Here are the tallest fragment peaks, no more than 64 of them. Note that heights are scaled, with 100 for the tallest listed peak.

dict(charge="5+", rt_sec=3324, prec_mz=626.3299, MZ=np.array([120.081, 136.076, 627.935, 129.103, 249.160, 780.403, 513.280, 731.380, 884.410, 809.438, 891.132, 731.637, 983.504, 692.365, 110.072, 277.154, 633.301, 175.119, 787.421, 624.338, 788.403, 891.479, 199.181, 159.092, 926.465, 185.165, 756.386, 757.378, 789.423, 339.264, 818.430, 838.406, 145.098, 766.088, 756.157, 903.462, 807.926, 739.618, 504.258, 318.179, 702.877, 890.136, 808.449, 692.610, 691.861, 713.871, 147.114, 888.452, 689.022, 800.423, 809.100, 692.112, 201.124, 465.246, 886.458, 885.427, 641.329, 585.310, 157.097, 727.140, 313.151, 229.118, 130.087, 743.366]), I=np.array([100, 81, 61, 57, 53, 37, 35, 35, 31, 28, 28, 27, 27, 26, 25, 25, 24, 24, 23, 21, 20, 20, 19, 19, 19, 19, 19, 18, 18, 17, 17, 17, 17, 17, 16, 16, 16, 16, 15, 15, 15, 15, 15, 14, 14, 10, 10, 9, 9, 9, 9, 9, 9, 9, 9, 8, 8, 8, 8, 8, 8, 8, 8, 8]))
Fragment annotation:
147.114	y1
513.280	y5
903.462	y8
731.380	y13^2+
926.465	y16^2+
277.154	b2
789.423	b7
780.403	b21^3+
129.103	y1-H2O
130.087	y1-NH3
201.124	y2-NH3
886.458	y8-NH3
249.160	a2
313.151	int. PSQ
110.072	imm H
120.081	imm F
136.076	imm Y
Top hit: LYSPSQIGAFVLMKMKETAENYLGHTAK
Assignment confidence: strong, 90%
Could also be: -
Modifications: none | Elemental formula: C141H223N35O41S2 | Theoretical neutral mass: 3126.5882 Da | Backbone bonds with an ion: 8 of 27

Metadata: Source species: Homo sapiens. Digestion of the proteins employed trypsin. MS/MS fragmentation: HCD.